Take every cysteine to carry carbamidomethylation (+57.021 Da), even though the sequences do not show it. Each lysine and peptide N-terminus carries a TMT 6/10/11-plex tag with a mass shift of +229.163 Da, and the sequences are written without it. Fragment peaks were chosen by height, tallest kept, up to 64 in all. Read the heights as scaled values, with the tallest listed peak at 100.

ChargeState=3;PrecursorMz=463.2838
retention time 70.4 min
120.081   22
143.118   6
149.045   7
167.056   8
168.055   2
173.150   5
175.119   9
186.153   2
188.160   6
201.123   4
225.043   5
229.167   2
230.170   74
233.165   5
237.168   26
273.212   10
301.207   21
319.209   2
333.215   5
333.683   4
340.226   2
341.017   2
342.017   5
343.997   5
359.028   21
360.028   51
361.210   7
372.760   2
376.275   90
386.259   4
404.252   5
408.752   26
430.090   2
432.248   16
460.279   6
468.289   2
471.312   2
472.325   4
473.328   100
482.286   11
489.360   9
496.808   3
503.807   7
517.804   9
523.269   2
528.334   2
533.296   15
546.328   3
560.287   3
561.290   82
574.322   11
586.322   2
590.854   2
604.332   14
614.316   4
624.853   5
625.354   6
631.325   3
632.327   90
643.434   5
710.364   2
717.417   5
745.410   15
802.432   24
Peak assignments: 473.328 y2, 376.275 y1, 632.327 b4, 561.290 b3, 230.170 tag ion, 237.168 y2(2+), 802.432 b6, 301.207 b1, 432.248 b2, 533.296 a3, 745.410 b5, 604.332 a4, 273.212 a1, 404.252 a2, 717.417 a5, 643.434 y4, 614.316 b4-H2O
Sequence: AMEAIGLPK [0.99]
Modified residues: only the fixed ones
Molecular formula: C57[13C]8H112N12[15N]2O16S
Calculated monoisotopic mass: 1386.8311 Da
Error: -1.1 ppm
Matched intensity: 65%
Backbone bonds with an ion: 8 of 8
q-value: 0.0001
Protein: Ras GTPase-activating-like protein IQGAP2 (Iqgap2, Q3UQ44)
Position in protein: 119-127
Observed mass: 1386.830 Da

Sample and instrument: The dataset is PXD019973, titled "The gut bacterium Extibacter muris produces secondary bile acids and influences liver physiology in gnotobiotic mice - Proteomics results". Organism(s): Mus musculus. The sample: material: liver. Peptides were generated by digestion with trypsin. Run on Q Exactive HF.